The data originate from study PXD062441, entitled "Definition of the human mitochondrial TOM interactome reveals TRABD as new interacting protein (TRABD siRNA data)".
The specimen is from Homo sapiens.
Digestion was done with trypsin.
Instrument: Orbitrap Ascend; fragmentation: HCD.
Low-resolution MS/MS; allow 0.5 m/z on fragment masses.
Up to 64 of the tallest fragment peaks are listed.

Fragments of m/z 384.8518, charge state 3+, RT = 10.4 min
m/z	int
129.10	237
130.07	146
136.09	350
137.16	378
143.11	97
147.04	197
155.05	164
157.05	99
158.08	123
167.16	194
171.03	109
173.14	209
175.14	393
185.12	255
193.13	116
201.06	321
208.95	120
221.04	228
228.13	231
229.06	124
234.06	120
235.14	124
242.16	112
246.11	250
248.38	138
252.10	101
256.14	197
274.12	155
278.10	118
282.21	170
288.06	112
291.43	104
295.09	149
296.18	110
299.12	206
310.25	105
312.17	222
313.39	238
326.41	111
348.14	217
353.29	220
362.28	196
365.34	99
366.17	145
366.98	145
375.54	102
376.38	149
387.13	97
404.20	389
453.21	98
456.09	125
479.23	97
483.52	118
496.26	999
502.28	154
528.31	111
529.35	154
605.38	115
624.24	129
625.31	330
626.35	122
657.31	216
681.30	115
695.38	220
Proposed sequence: not identified
Measured neutral mass: 1151.534 Da